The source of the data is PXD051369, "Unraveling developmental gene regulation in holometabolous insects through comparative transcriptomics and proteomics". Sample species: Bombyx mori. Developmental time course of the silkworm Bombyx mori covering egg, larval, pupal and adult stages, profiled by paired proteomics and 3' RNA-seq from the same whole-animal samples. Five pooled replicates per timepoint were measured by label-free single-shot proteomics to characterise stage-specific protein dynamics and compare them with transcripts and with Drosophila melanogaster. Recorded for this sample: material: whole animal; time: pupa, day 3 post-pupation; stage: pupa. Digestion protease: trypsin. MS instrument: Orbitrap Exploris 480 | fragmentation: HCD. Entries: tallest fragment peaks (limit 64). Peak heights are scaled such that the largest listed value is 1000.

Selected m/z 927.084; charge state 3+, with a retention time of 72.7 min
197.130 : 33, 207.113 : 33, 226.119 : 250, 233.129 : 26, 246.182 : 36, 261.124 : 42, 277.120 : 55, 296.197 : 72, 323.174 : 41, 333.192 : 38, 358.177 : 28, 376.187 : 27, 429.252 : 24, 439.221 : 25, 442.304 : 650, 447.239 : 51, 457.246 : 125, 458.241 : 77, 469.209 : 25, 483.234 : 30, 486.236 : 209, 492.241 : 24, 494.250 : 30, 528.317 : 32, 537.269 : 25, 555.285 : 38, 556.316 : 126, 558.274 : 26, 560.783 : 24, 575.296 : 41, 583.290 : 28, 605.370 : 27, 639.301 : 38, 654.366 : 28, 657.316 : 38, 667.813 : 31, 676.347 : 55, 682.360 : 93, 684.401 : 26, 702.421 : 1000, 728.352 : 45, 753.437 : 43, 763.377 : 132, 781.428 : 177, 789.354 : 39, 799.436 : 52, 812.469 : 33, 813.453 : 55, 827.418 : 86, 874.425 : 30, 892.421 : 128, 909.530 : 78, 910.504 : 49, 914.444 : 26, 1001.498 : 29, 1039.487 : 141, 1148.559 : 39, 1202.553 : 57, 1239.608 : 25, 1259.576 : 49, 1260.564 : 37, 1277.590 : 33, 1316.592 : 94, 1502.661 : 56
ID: KNNHYAVSSFEGEGGYFESTQNWK
Probability: 99%
Modifications: none | Calculated mass: 2778.2310 Da | Explained intensity: 31% | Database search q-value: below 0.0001 | Precursor neutral mass: 2778.230 Da | Order not fixed by the main ion series: K1-H4, W23-K24
Fragment annotation: 226.119 b2-NH3; 1039.487 y8; 763.377 y6; 892.421 y7; 1316.592 y11; 827.418 b7; 1202.553 y9; 1502.661 y13; 676.347 y5; 447.239 y3; 1259.576 y10; 728.352 b6; 575.296 y4; 1148.559 b10; 789.354 b15++; 333.192 y2; 639.301 b11++; 657.316 b5; 1260.564 b11-NH3; 1277.590 b11; 667.813 b12++; 494.250 b4; 1001.498 b9; 558.274 y4-NH3; 914.444 b8; 492.241 b9-H2O++